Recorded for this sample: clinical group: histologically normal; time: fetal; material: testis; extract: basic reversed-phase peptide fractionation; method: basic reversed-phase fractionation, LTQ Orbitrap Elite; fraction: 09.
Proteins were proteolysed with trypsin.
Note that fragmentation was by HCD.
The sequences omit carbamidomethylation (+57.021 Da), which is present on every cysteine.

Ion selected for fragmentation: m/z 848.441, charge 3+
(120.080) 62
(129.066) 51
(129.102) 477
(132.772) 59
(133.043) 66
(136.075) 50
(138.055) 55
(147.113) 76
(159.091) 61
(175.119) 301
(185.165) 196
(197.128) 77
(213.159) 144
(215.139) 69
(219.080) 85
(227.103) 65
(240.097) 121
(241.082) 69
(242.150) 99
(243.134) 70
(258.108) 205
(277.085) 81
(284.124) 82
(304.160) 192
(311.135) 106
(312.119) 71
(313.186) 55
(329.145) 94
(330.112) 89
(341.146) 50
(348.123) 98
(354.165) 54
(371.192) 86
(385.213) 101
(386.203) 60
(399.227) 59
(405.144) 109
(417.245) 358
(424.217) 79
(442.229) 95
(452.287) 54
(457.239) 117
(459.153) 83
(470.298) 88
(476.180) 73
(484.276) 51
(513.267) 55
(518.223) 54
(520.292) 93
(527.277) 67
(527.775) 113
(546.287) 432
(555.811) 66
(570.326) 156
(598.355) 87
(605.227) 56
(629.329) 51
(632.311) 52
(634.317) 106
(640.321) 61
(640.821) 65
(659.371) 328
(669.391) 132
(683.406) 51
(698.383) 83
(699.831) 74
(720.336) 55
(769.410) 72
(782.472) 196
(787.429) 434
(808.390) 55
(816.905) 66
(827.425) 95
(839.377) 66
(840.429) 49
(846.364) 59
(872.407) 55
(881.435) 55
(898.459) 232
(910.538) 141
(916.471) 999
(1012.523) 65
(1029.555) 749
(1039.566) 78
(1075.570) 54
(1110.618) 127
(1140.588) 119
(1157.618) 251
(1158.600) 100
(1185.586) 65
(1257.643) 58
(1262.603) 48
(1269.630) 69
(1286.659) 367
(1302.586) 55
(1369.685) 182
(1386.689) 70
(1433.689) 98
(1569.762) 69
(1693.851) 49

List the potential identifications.
VLKEQALQEAM[Oxidation]EQLEQLELER
Confidence in the match: near certain, 99%

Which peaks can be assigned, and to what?
| m/z | ion |
|---|---|
| 175.12 | y1 |
| 304.16 | y2 |
| 417.25 | y3 |
| 546.29 | y4 |
| 659.37 | y5 |
| 787.43 | y6 |
| 916.47 | y7 |
| 1029.56 | y8 |
| 1157.62 | y9 |
| 1286.66 | y10 |
| 1433.69 | y11 |
| 213.16 | b2 |
| 470.30 | b4 |
| 598.36 | b5 |
| 669.39 | b6 |
| 782.47 | b7 |
| 910.54 | b8 |
| 520.29 | b9++ |
| 1110.62 | b10 |
| 555.81 | b10++ |
| 1257.64 | b11 |
| 629.33 | b11++ |
| 1386.69 | b12 |
| 385.21 | y6-H2O++ |
| 898.46 | y7-H2O |
| 1012.52 | y8-NH3 |
| 1140.59 | y9-NH3 |
| 1269.63 | y10-NH3 |
| 1369.69 | y11-CH4SO |
| 1569.76 | y13-CH4SO |
| 808.39 | y13-H2O++ |
| 872.41 | y14-H2O++ |
| 452.29 | b4-H2O |
| 185.17 | a2 |
| 215.14 | int. LE-CO |
| 219.08 | int. AM[Oxidation] |
| 240.10 | int. EQ-H2O |
| 242.15 | int. LQ |
| 243.13 | int. LE |
| 258.11 | int. EQ |
| 277.09 | int. M[Oxidation]E |
| 311.14 | int. EQA-H2O |
| 313.19 | int. QAL |
| 329.15 | int. EQA |
| 330.11 | int. EAM[Oxidation]-H2O |
| 348.12 | int. EAM[Oxidation] |
| 371.19 | int. LQE |
| 386.20 | int. KEQ |
| 405.14 | int. M[Oxidation]EQ |
| 442.23 | int. EQAL |
| 457.24 | int. KEQA |
| 476.18 | int. QEAM[Oxidation] |
| 484.28 | int. LEQL |

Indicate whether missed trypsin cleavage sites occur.
Cleavage was missed after K3, for a total of 1.

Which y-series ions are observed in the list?
y1, y2, y3, y4, y5, y6, y7, y8, y9, y10 and y11.

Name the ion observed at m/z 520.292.
That peak, m/z 520.292, is b9++: the first 9 residues (VLKEQALQE), charge 2+.